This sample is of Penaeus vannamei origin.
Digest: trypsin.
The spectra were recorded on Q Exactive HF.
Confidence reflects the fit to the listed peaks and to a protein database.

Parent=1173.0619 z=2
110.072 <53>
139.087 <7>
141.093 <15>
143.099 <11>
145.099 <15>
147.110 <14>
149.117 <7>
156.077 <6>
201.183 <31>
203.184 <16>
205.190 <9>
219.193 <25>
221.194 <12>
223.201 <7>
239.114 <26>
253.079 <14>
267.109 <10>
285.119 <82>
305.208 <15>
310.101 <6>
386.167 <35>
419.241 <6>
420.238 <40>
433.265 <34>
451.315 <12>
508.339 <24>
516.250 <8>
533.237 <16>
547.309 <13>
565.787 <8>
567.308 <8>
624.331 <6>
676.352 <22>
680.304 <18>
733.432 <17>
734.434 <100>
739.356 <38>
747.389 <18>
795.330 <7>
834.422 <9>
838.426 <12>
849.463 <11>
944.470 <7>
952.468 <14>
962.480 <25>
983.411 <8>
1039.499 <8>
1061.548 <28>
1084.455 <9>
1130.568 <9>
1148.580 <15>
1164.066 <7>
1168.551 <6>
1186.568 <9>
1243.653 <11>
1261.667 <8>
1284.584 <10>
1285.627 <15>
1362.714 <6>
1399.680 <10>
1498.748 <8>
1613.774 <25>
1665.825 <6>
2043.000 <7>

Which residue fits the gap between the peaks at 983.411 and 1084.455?
Between the peaks lies a gap of 101.044, matching threonine (T), for which the residue mass is 101.048.

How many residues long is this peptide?
Residues: 18.

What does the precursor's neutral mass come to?
Multiplying (m/z − 1.00728) by 2 gives a neutral mass of 2344.109 Da.

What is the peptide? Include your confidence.
[iTRAQ8plex]-QNEASQVSITSTDFFTHE
Chance of being right: 0.99

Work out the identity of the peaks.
{"imm. H": 110.072, "internal TH": 239.114, "y2-18": 267.109, "y2": 285.119, "y3": 386.167, "b1": 433.265, "y4": 533.237, "b2": 547.309, "b3": 676.352, "y5": 680.304, "b4": 747.389, "y6": 795.330, "b5": 834.422, "b6-18": 944.470, "b6": 962.480, "y8": 983.411, "b7": 1061.548, "y9": 1084.455, "b8-18": 1130.568, "b8": 1148.580, "prec-18^2+": 1164.066, "b9-18": 1243.653, "b9": 1261.667, "y11": 1284.584, "b10": 1362.714, "b13": 1665.825, "b16-18": 2043.000}

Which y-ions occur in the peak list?
y2, y3, y4, y5, y6, y8, y9 and y11.